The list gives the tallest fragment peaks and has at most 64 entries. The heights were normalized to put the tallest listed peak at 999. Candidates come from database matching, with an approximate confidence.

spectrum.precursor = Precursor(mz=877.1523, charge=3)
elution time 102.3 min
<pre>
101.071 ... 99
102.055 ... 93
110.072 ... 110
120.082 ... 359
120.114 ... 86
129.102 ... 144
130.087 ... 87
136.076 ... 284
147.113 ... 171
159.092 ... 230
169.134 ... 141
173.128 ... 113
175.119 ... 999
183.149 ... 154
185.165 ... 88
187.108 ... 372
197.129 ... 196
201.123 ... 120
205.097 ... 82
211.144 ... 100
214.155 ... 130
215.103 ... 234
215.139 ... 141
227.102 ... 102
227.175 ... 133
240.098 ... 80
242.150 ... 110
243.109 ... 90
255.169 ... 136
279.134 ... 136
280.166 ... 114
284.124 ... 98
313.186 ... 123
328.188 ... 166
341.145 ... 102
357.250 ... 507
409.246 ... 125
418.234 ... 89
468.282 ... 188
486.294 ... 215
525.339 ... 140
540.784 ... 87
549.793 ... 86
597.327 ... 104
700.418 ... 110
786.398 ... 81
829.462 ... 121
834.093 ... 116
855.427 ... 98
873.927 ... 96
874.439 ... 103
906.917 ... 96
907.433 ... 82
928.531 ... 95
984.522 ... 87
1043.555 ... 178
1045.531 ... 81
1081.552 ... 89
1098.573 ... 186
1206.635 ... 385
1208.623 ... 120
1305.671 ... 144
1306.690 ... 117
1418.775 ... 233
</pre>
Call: QLALVTTEQNILVYDVETLEPIK (prob. 99%)
Modifications: none; Elemental formula: C119H197N27O39; Theoretical neutral mass: 2628.4262 Da; Mass error: +3.4 ppm; Explained intensity: 40%; Precursor neutral mass: 2628.435 Da
Fragment annotation: 147.113 y1 +K; 357.250 y3 +PI; 486.294 y4 +E; 700.418 y6 +TL; 829.462 y7 +E; 928.531 y8 +V; 1043.555 y9 +D; 1206.635 y10 +Y; 1305.671 y11 +V; 1418.775 y12 +L; 242.150 b2 +QL; 313.186 b3 +A; 525.339 b5 +LV; 984.522 b9; 1098.573 b10 +N; 129.102 y1-18; 130.087 y1-17; 468.282 y4-18; 409.246 b4-17; 1081.552 b10-17; 101.071 a1; 214.155 a2; 102.055 imm. E; 136.076 imm. Y

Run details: In terms of species, the sample is from Drosophila melanogaster. Protease used: trypsin. These are HCD spectra acquired on Q Exactive.